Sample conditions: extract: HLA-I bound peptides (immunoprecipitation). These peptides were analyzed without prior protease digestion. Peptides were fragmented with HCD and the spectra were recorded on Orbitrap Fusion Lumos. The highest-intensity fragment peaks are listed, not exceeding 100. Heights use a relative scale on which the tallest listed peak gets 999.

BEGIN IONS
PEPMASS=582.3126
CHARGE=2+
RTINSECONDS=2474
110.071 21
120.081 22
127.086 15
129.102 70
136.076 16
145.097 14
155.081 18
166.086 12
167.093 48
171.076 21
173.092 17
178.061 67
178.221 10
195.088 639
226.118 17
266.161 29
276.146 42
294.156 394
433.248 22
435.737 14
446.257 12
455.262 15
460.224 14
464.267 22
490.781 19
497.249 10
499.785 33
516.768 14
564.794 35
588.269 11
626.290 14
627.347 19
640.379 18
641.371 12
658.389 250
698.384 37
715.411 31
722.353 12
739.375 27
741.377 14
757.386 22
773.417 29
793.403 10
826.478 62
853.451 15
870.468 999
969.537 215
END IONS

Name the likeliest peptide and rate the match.
GHVPDQREII (0.99)

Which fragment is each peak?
{"110.071": "H immonium", "167.093": "a2", "195.088": "b2", "266.161": "a3", "276.146": "b3-H2O", "294.156": "b3", "435.737": "y7++", "460.224": "b8++", "497.249": "PDQR internal", "516.768": "b9++", "626.290": "PDQRE internal", "640.379": "y5-H2O", "658.389": "y5", "739.375": "PDQREI internal", "773.417": "y6", "870.468": "y7", "969.537": "y8"}

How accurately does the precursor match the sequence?
The calculated value is m/z 582.3120, and the resulting error is +1.0 ppm.